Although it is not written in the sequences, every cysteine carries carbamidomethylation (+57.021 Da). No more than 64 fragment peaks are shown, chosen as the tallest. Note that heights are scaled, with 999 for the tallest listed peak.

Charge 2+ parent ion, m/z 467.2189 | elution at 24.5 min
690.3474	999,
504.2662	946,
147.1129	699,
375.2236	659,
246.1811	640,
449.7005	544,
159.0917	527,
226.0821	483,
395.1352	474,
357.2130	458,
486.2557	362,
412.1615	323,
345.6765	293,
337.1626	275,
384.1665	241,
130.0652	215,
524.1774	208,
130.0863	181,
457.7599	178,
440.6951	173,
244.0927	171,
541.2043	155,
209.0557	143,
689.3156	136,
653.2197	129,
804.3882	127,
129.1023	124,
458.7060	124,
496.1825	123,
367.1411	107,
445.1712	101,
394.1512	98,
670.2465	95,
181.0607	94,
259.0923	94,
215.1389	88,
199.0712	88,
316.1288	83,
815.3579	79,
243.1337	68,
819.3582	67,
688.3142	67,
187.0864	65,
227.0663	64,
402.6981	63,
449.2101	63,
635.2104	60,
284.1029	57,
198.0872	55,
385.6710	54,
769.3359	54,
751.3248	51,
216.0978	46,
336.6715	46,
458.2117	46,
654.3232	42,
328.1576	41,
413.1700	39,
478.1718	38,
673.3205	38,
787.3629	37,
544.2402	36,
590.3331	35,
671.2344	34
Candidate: ENWEEVK
Est. probability: 0.99
Mods: none; Elemental formula: C41H60N10O15; Theoretical neutral mass: 932.4240 Da; Precursor error: -0.8 ppm; Share of listed intensity explained: 68%; Cleavages seen: 6 of 6; Measured neutral mass: 932.423 Da
Fragment annotation:
- y1-H2O+, 129.1023
- y1-NH3+, 130.0863
- y1+, 147.1129
- imm(W), 159.0917
- a2+, 216.0978
- b2-H2O+, 226.0821
- b2-NH3+, 227.0663
- b2+, 244.0927
- y2+, 246.1811
- EE internal, 259.0923
- WE internal, 316.1288
- y5-H2O++, 336.6715
- y5-NH3++, 337.1626
- y5++, 345.6765
- y3-H2O+, 357.2130
- y3+, 375.2236
- y6++, 402.6981
- b3-H2O+, 412.1615
- WEE internal, 445.1712
- precursor-H2O++, 458.2117
- precursor-NH3++, 458.7060
- y4-H2O+, 486.2557
- y4+, 504.2662
- b4-H2O+, 541.2043
- WEEV internal, 544.2402
- b5-H2O+, 670.2465
- b5-NH3+, 671.2344
- y5-NH3+, 673.3205
- y5+, 690.3474
- y6-NH3+, 787.3629
- y6+, 804.3882

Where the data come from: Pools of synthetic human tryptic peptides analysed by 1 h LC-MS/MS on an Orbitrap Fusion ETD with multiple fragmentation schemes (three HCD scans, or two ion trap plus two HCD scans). Recorded for this sample: run type: standard. Which fragmentation method? HCD. Sample: chemically synthesised peptides.